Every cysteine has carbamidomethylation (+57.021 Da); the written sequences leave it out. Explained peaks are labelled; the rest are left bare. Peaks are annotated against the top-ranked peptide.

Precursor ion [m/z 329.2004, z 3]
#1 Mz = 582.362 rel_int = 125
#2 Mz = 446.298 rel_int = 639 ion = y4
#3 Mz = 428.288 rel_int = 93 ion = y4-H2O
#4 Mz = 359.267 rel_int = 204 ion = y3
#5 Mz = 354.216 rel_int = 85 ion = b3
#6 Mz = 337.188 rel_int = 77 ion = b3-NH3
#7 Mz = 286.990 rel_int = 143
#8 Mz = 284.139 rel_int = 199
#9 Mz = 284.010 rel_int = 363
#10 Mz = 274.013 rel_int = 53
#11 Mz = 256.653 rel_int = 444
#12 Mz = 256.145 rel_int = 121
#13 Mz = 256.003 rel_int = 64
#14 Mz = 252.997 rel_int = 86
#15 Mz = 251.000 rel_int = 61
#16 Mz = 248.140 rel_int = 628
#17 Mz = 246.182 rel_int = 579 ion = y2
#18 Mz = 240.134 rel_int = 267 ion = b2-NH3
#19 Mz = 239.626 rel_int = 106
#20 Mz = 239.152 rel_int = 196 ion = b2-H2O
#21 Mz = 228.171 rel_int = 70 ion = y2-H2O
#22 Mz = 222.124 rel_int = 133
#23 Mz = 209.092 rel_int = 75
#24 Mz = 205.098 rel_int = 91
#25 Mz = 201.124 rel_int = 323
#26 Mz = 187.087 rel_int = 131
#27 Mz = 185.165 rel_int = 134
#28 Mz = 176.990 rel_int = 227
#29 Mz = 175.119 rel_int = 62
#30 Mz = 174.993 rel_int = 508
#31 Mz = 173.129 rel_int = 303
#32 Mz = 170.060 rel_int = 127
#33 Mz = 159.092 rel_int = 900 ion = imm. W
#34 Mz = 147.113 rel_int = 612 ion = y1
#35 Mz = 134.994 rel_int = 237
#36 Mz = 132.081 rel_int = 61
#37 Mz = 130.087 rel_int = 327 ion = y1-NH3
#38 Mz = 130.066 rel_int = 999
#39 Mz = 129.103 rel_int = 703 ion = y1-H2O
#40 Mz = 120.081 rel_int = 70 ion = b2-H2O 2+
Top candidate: KQPWSLVK
Reliability: high
Modifications: none; Elemental formula: C47H76N12O11; Theoretical neutral mass: 984.5757 Da; Mass error: +3.8 ppm; Protein match: Protein Aster-A (GRAMD1A, Q96CP6); Protein's organism: Homo sapiens; Precursor neutral mass: 984.579 Da; Order not fixed by the main ion series: K1-P3

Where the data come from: The sample analysed here came from Homo sapiens. Cleaved with trypsin. Fragmented using HCD.